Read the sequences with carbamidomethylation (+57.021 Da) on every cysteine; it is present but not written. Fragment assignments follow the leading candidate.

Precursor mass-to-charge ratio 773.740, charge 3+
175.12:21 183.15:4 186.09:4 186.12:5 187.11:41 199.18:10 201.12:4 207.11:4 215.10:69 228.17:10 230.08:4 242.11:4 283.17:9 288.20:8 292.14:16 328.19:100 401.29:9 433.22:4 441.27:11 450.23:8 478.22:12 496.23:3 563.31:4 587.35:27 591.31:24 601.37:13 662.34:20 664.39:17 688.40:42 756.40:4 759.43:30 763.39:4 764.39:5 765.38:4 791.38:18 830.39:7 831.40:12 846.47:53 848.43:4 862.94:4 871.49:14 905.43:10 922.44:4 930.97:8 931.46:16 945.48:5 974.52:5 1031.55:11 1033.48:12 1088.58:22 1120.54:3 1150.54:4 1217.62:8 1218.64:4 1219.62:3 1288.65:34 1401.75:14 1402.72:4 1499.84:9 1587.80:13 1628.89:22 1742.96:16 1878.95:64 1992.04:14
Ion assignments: y1 = 175.12, internal-GQ = 186.09, a2 = 187.11, b2 = 215.10, y2 = 288.20, internal-PGH = 292.14, b3 = 328.19, y3 = 401.29, b4 = 441.27, internal-PGHW = 478.22, y5 = 587.35, internal-PGHWL = 591.31, internal-PGHWLA = 662.34, y6 = 688.40, y7 = 759.43, y8 = 846.47, y16++ = 862.94, y18-H2O++ = 930.97, y18-NH3++ = 931.46, y9 = 974.52, y10 = 1031.55, y11 = 1088.58, y12 = 1217.62, b12 = 1288.65, y14 = 1401.75, y15 = 1587.80, y18 = 1878.95, y19 = 1992.04
Peptide: DVLIPGHWLAEGGQSATGELLR - firm
Modified residues: none
Monoisotopic mass: 2318.2019 Da
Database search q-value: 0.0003
Neutral mass: 2318.198 Da
Residues whose order the peaks leave open: D1-V2, P5-G6, L9-A10, G18-E19

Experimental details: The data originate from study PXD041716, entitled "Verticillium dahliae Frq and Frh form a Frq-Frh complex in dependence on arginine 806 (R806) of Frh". Taxon: Verticillium dahliae JR2. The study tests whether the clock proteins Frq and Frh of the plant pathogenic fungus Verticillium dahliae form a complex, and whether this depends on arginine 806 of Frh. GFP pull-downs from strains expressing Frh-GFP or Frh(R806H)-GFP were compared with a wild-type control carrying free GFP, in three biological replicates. Sample conditions: strain: JR2; material: mycelium; medium: simulated xylem medium; time: 2 days; extract: GFP pull-down eluate. Digested with trypsin. Run on Q Exactive HF. The peak lists were processed by MaxQuant, which moves fragments of known charge to their 1+ m/z.